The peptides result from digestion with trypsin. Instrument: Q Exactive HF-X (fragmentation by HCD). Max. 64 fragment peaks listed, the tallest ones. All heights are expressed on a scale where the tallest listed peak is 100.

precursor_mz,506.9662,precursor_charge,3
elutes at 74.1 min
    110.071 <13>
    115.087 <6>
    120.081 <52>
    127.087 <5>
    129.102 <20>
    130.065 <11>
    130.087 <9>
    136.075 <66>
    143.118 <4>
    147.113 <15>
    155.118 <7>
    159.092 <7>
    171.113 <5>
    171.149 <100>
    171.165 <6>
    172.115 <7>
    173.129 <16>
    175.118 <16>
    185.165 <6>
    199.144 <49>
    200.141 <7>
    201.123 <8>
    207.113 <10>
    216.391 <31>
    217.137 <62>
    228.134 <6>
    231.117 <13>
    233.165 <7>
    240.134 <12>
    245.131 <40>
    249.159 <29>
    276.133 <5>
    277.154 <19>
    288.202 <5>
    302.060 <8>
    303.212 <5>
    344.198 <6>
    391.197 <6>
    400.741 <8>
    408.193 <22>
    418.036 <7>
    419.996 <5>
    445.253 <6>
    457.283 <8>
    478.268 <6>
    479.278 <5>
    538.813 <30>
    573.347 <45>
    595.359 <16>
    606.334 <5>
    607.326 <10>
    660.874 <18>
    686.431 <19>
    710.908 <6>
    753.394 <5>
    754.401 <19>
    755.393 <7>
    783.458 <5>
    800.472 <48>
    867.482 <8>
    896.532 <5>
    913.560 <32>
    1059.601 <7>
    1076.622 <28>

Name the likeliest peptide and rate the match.
VVMLYLNLGNVRK (99%)

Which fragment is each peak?
m/z 129.102: y(1)-H2O
m/z 130.087: y(1)-NH3
m/z 136.075: imm. Y
m/z 143.118: internal-LG-CO
m/z 147.113: y(1)
m/z 171.113: internal-LG
m/z 171.149: a(2)
m/z 199.144: b(2)
m/z 200.141: internal-LN-CO
m/z 217.137: internal-ML-CO
m/z 228.134: internal-LN
m/z 231.117: internal-VM
m/z 245.131: internal-ML
m/z 249.159: internal-LY-CO
m/z 277.154: internal-LY
m/z 303.212: y(2)
m/z 344.198: internal-VML
m/z 391.197: internal-YLN
m/z 400.741: y(7)²⁺
m/z 408.193: internal-MLY
m/z 457.283: y(8)²⁺
m/z 538.813: y(9)²⁺
m/z 573.347: y(5)
m/z 595.359: y(10)²⁺
m/z 606.334: b(5)
m/z 660.874: y(11)²⁺
m/z 686.431: y(6)
m/z 800.472: y(7)
m/z 896.532: y(8)-NH3
m/z 913.560: y(8)
m/z 1059.601: y(9)-NH3
m/z 1076.622: y(9)

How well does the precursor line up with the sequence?
Theory gives m/z 506.9657; the error is then +1.0 ppm.

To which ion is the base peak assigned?
m/z 171.149 corresponds to a(2), i.e. the first 2 residues (VV), charge 1+, minus CO.

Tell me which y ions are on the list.
y1, y2, y5, y6, y7, y8, y9, y10 and y11.

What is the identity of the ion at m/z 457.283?
m/z 457.283 is identified as y(8)²⁺, representing the last 8 residues (LNLGNVRK), charge 2+.